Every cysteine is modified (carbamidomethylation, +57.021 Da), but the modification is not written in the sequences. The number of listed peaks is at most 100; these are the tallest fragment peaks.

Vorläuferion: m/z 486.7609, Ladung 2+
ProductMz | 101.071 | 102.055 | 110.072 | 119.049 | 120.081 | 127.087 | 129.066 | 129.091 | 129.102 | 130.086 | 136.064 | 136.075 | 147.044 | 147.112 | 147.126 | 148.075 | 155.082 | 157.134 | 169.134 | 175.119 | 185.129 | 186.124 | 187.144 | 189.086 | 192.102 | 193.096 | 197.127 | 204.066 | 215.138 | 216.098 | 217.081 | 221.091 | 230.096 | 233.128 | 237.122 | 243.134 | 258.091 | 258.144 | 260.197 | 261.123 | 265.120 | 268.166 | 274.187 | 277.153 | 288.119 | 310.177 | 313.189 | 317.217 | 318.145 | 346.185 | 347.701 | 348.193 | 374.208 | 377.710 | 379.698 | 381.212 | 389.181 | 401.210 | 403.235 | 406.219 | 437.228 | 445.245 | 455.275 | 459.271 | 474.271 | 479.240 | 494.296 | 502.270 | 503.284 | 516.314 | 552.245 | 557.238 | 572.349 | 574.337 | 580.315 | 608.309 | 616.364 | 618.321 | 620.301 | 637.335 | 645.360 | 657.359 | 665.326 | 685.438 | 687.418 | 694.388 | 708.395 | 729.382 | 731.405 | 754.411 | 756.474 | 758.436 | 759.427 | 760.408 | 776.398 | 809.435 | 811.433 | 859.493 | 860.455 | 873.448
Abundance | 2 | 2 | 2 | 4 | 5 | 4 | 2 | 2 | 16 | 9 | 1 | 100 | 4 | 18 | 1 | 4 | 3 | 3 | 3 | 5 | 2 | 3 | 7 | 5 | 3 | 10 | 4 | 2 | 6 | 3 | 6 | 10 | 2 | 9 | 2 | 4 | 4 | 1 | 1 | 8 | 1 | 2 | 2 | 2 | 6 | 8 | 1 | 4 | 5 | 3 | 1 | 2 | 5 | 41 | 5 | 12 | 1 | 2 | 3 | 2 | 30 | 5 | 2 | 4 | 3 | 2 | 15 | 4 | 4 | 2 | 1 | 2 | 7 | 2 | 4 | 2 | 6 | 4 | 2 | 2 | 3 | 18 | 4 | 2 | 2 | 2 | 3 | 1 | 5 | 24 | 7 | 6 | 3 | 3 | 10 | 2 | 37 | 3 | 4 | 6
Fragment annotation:
y1-H2O+	129.102
y1-NH3+	130.086
y1+	147.112
a2+	169.134
b2+	197.127
y2+	260.197
y3+	317.217
y7-H2O++	379.698
y8++	437.228
y5+	503.284
y6+	616.364
y7+	776.398
y8+	873.448
Suggested sequence: VPCIADGIK
Estimated probability: 99%
PTMs: only the fixed ones
Molecular formula: C42H73N11O13S
Calculated monoisotopic mass: 971.5110 Da
Precursor mass error: -3.9 ppm
Bonds covered: 7 of 8
Observed mass: 971.507 Da
Order taken from the database: A5-D6
Likely also present: YGPYIAYK, charge 2, m/z 487.75; its peaks: b2+ 221.091, y2+ 310.177, b3+ 318.145, y3+ 381.212, y4+ 494.296, y5+ 657.359, b6+ 665.326, y6+ 754.411, y7+ 811.433

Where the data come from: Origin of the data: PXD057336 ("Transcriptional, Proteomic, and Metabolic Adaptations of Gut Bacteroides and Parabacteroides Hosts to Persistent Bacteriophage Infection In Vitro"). Proteins were proteolysed with trypsin. Fragment spectra were generated by HCD and measured on Orbitrap Exploris 480.